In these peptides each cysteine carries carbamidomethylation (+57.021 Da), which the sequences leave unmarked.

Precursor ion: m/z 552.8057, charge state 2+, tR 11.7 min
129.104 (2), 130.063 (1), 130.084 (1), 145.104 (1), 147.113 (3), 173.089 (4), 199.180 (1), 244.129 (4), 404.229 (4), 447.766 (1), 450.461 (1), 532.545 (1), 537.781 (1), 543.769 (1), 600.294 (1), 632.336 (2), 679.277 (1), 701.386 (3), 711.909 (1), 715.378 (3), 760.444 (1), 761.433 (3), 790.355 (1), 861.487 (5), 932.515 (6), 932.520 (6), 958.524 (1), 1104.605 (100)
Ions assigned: 129.104 = y1-H2O, 130.084 = y1-NH3, 147.113 = y1, 173.089 = b2, 244.129 = b3, 404.229 = y3, 632.336 = y5, 701.386 = b7, 760.444 = y6, 861.487 = y7, 932.520 = y8, 1104.605 = parent
Best candidate: TAATKLDWAK (99%)
PTMs: none; Mass error: -0.6 ppm; Matched intensity: 82%; Cleavages seen: 6 of 9; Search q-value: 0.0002; Residues the ladder does not order: T1-A2, L6-D7, W8-A9

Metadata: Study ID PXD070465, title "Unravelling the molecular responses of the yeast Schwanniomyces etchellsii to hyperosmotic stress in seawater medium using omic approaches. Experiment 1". Recorded for this sample: organism: Schwanniomyces etchellsii; strain: CECT 11406; material: yeast cells. For digestion, trypsin was used. The mass spectrometer was TripleTOF 6600+.